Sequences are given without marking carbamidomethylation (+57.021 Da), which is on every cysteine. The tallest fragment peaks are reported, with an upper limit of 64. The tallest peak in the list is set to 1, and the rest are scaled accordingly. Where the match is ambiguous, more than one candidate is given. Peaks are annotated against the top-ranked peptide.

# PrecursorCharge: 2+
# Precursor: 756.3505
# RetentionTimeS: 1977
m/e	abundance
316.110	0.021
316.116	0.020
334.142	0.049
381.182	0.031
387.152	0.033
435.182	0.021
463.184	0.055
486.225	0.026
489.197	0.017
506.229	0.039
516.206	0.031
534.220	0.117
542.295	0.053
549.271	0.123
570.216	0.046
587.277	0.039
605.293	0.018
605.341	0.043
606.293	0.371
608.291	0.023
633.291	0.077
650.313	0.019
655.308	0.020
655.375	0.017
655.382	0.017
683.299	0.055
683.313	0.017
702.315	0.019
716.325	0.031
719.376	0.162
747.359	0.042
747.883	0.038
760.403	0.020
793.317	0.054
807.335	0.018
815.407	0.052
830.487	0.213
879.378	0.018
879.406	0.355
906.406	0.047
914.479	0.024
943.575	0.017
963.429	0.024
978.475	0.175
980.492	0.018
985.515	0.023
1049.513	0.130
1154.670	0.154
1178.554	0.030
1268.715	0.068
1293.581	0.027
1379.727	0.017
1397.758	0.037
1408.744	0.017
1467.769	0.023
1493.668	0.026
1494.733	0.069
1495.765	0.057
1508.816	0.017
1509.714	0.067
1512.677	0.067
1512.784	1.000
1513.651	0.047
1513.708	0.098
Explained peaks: y3 +M(ox)SK at 381.182; y5 +PA at 549.271; y6 +G at 606.293; y7 +I at 719.376; y8 +C at 879.406; y9 +V at 978.475; y10 +A at 1049.513; y11 +E at 1178.554; y12 +D at 1293.581; b3 +FAD at 334.142; b4 +E at 463.184; b5 +A at 534.220; b6 +V at 633.291; b7 +C at 793.317; b8 +I at 906.406; b9 +G at 963.429; y6-CH4SO at 542.295; y7-CH4SO at 655.375; y8-CH4SO at 815.407; y9-CH4SO at 914.479; y10-CH4SO at 985.515; b5-H2O at 516.206; a5 at 506.229; a6 at 605.293; int ADE at 316.116; int ADEA at 387.152
ID: FADEAVCIGPAM(ox)SK [99%]
Modifications: oxidation on M12 | Chemical formula: C64H102N16O22S2 | Calculated mass: 1510.6796 Da | Share of listed intensity explained: 45% | Cleavages seen: 9 of 13 | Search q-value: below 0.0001 | Protein: Biotin carboxylase (accC, A0A3M7L812) | Protein's organism: Chryseobacterium nematophagum

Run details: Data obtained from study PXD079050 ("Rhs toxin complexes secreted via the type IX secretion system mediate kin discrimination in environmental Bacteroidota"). The sample originates from Chryseobacterium nematophagum. Recorded for this sample: material: culture supernatant (secreted proteins); time: overnight culture; extract: TCA precipitation. Proteolysis was carried out with trypsin. Which instrument? timsTOF HT.